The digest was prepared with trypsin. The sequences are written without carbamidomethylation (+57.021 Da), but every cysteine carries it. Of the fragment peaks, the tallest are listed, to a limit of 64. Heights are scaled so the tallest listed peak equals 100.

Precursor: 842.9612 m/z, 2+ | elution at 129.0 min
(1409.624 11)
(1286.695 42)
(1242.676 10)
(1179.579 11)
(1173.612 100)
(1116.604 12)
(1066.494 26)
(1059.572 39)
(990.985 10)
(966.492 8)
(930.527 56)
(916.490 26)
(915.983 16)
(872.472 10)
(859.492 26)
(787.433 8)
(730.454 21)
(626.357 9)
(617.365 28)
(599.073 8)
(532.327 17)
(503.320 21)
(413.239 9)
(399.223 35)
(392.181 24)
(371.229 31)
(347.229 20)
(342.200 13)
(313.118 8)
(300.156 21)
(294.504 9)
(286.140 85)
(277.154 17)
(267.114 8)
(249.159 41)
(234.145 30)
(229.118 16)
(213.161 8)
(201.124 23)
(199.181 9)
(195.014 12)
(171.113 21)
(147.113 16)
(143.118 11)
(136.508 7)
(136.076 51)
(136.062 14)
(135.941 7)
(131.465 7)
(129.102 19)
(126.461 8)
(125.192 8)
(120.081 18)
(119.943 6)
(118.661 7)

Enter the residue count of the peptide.
It contains 16 residues.

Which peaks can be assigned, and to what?
y1-H2O+ 129.10; a2+ 143.12; y1+ 147.11; b2+ 171.11; int(IS) 201.12; int(VI) 213.16; int(DL) 229.12; y2+ 234.15; b3+ 286.14; int(ADL) 300.16; int(DLL) 342.20; y3+ 347.23; a4+ 371.23; b4+ 399.22; int(ADLL) 413.24; y5+ 503.32; y6+ 617.37; b6+ 626.36; y7+ 730.45; y8+ 859.49; y9+ 930.53; y10+ 1059.57; y11+ 1173.61; y12+ 1286.70

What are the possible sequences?
1. VADLLNEAELNGVISK	99%

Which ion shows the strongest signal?
The ion y11+ gives the peak at m/z 1173.612; it corresponds to the last 11 residues (NEAELNGVISK), charge 1+.

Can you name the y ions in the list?
y1, y2, y3, y5, y6, y7, y8, y9, y10, y11 and y12.